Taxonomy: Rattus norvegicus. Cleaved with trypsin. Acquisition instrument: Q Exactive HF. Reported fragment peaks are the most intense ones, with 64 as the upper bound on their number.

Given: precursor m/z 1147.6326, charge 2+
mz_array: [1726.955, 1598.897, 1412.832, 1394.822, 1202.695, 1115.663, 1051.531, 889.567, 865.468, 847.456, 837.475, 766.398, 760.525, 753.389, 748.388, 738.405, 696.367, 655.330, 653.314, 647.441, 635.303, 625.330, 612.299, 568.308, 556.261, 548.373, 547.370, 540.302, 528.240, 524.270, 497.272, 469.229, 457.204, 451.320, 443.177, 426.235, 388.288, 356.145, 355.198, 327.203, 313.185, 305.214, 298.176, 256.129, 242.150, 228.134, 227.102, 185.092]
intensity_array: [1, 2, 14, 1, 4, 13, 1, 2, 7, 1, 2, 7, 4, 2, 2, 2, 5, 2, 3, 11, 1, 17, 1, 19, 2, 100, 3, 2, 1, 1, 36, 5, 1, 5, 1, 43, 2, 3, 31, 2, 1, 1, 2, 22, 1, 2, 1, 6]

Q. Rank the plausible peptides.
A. [+42.0106]-AAAVAAAGAGEPLSPEELVPK[+304.2071]
Confidence: very strong
Not ruled out: none

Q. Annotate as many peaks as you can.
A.
- b2, 185.092
- int. EP, 227.102
- a3, 228.134
- int. AAV, 242.150
- b3, 256.129
- int. PLS, 298.176
- tag ion, 305.214
- int. AAVA, 313.185
- a4, 327.203
- b4, 355.198
- int. PEE, 356.145
- b5, 426.235
- int. SPEE, 443.177
- y1, 451.320
- int. PEEL, 469.229
- b6, 497.272
- int. PLSPE, 524.270
- y2, 548.373
- b7, 568.308
- b8, 625.330
- y3, 647.441
- int. PLSPEE, 653.314
- b9, 696.367
- b10, 753.389
- y4, 760.525
- y5, 889.567
- y7, 1115.663
- y8, 1202.695
- y10-H2O, 1394.822
- y10, 1412.832
- y12, 1598.897
- y14, 1726.955

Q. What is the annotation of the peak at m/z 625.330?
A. Assignment for m/z 625.330: b8, i.e. the first 8 residues (AAAVAAAG), charge 1+.

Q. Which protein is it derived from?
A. Mitochondrial import receptor subunit TOM22 homolog (Tomm22, Q75Q41), residues 2 to 22.